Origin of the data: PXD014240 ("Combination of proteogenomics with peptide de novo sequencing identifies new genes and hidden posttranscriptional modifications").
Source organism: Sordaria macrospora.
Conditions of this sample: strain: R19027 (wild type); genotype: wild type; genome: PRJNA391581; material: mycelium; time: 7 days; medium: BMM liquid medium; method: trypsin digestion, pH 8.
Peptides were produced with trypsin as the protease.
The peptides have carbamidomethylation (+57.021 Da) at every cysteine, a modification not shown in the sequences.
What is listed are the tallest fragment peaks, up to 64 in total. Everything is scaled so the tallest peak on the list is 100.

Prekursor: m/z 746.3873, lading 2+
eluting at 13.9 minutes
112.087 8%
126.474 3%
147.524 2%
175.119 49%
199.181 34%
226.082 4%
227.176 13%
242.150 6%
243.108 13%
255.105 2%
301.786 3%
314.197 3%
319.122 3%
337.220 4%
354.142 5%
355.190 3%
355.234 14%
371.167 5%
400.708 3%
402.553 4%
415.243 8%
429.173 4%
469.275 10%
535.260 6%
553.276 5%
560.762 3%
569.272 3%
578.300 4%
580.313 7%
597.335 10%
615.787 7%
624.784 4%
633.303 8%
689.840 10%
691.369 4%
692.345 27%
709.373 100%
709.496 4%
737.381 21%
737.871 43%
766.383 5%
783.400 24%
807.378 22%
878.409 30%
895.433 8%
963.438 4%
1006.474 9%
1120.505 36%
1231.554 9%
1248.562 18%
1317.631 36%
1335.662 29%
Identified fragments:
* 175.119 = y1
* 709.373 = y5
* 895.433 = y7
* 569.272 = y9++
* 633.303 = y10++
* 689.840 = y11++
* 227.176 = b2
* 355.234 = b3
* 469.275 = b4
* 597.335 = b5
* 783.400 = b7
* 314.197 = y2-NH3
* 415.243 = y3-NH3
* 578.300 = y4-NH3
* 691.369 = y5-H2O
* 692.345 = y5-NH3
* 807.378 = y6-NH3
* 878.409 = y7-NH3
* 1006.474 = y8-NH3
* 1120.505 = y9-NH3
* 560.762 = y9-NH3++
* 1248.562 = y10-NH3
* 624.784 = y10-NH3++
* 337.220 = b3-H2O
* 580.313 = b5-NH3
* 766.383 = b7-NH3
* 199.181 = a2
* 737.381 = precursor-H2O++
* 737.871 = precursor-NH3++
* 242.150 = internal-LQ
* 243.108 = internal-QN
* 371.167 = internal-QNQ
* 429.173 = internal-NQAD
* 535.260 = internal-NYTR
* 112.087 = imm. R-NH3
Call: LLQNQADNYTRR
Reliability: 99%
Modified residues: none
Formula: C62H102N22O21
Error: +0.7 ppm
Explained intensity: 82%
Bond coverage: 7 of 11
Neutral mass: 1490.760 Da
Order not fixed by the main ion series: A6-D7, N8-R11